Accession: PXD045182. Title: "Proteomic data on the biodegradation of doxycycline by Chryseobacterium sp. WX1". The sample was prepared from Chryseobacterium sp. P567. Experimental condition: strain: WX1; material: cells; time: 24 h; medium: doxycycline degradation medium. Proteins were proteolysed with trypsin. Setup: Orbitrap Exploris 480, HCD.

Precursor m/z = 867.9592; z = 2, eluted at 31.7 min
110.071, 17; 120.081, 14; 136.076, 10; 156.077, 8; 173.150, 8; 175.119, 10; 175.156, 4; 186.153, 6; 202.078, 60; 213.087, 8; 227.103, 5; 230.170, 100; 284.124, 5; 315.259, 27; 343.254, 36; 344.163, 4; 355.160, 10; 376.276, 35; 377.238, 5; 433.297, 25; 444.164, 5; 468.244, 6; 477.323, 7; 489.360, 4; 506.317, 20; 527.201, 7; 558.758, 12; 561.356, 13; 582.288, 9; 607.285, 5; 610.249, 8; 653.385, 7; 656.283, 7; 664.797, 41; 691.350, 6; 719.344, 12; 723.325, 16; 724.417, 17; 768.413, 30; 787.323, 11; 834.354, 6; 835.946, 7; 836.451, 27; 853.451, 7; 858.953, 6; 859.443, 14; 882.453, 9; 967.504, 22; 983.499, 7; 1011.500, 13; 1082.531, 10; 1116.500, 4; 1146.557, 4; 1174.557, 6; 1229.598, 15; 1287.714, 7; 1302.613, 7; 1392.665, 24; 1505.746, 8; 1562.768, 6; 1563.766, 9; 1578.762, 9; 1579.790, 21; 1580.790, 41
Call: (tmt)-IYFDNEYQGK(tmt)
Est. probability: 0.99
PTMs: a TMT 6/10/11-plex tag on the N-terminus and a TMT 6/10/11-plex tag on K10
Calculated monoisotopic mass: 1733.9030 Da
Mass error: +0.5 ppm
Cleavages seen: 9 of 9
Observed mass: 1733.904 Da
Residues the ladder does not order: none
Annotated peaks:
230.170  intact tag
343.254  b1
376.276  y1
768.413  b4
315.259  a1
433.297  y2
1392.665  y9
967.504  y6
506.317  b2
724.417  y4
1229.598  y8
859.443  precursor-NH3++
120.081  immonium F
561.356  y3
1011.500  b6
1082.531  y7
136.076  immonium Y
882.453  b5
653.385  b3
1302.613  b8
983.499  a6
858.953  precursor-H2O++
1174.557  b7